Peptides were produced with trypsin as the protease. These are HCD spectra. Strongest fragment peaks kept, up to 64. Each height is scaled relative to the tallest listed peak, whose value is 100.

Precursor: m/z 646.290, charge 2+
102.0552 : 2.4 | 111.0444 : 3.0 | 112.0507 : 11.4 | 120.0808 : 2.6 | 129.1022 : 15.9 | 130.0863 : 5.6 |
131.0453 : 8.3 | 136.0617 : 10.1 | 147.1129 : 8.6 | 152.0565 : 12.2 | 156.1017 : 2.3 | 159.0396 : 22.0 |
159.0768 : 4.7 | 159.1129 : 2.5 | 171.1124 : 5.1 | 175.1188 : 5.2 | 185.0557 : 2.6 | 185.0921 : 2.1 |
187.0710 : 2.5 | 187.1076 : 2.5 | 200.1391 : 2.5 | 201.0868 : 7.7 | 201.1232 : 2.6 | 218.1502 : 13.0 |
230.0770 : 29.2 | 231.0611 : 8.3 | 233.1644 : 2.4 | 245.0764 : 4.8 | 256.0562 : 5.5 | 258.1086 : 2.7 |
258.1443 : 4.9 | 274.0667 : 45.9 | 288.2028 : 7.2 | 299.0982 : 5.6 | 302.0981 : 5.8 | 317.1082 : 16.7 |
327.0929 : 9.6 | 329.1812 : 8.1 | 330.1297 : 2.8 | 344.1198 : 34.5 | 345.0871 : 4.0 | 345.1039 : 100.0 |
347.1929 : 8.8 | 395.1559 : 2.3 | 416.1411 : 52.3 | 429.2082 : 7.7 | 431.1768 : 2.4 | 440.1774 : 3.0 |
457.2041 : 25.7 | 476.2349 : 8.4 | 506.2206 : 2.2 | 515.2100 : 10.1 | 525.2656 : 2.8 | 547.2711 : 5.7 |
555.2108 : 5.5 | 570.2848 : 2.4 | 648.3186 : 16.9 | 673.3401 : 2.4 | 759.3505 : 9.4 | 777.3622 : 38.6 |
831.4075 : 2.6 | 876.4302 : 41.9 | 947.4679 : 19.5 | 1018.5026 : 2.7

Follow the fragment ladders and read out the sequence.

At charge 2+, a precursor m/z of 646.290 gives a neutral mass of 1290.565 Da.

y series (read from the C-terminus; start 19.018, water plus a proton):
y1 147.1129: +128.0951 = K
y2 218.1502: +71.0373 = A
y3 347.1929: +129.0427 = E
y4 476.2349: +129.0420 = E
y5 547.2711: +71.0362 = A
y6 648.3186: +101.0475 = T
y7 777.3622: +129.0436 = E
y8 876.4302: +99.0680 = V
y9 947.4679: +71.0377 = A
y10 1018.5026: +71.0347 = A
Going from the last y ion to the whole peptide (MH+): 273.07 = a gap (residues unknown)

b series, N-terminal end first, starting from the mass of a proton (1.007):
b1 159.0396: +158.0323 = D with the terminal +43.01
b2 274.0667: +115.0271 = D
b3 345.1039: +71.0372 = A
b4 416.1411: +71.0372 = A
b5 515.2100: +99.0689 = V

The spectrum matches (+43.01)-DDAAVETAEEAK, whose calculated mass is 1290.558 Da.

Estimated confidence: 99%
Peak annotations:
ion	m/z
imm(E)	102.0552
y(1)-H2O	129.1022
y(1)-NH3	130.0863
a(1)	131.0453
y(1)	147.1129
b(1)	159.0396
int(DA-CO)	159.0768
int(AV)	171.1124
int(DA)	187.0710
y(2)-H2O	200.1391
int(AE)	201.0868
y(2)-NH3	201.1232
y(2)	218.1502
b(2)-H2O	256.0562
int(DAA)	258.1086
b(2)	274.0667
a(3)	317.1082
b(3)-H2O	327.0929
y(3)-H2O	329.1812
int(AEE)	330.1297
b(3)	345.1039
y(3)	347.1929
b(4)	416.1411
int(ETAE)	431.1768
y(4)	476.2349
b(5)	515.2100
y(5)	547.2711
y(6)	648.3186
y(7)-H2O	759.3505
y(7)	777.3622
y(8)	876.4302
y(9)	947.4679
y(10)	1018.5026